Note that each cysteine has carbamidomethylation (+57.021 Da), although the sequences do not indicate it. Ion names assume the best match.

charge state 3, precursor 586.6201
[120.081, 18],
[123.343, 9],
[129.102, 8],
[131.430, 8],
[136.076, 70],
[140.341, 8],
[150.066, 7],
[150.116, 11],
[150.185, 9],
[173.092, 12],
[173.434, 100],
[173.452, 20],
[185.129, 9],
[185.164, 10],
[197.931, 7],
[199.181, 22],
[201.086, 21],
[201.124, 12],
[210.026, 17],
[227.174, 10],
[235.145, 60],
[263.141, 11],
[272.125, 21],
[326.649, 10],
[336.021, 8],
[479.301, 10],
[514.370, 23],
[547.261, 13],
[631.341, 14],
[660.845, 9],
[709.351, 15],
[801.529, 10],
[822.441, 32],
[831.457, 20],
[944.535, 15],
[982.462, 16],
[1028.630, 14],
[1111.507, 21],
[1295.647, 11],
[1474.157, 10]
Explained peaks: y4 479.301, y6 709.351, y7 822.441, y8 982.462, y9 1111.507, y11 1295.647, b2 263.141, y1-H2O 129.102, y9-H2O²⁺ 547.261, a2 235.145, internal AEA 272.125, immonium F 120.081, immonium Y 136.076
Shortlist:
* YVAEALECLDDFKGK (secure, 99%)
Theoretical neutral mass: 1756.8342 Da
Share of listed intensity explained: 42%
From protein: WD and tetratricopeptide repeats protein 1 (Wdtc1, Q80ZK9)
Residues the ladder does not order: Y1-V2, A3-E4, A5-L6, F12-K15

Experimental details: Sample from Mus musculus. The sample: material: testis lysate; treatment: SLX/SLXL1 antibody immunoprecipitation. Proteolytic enzyme: trypsin. Note that fragmentation was by HCD.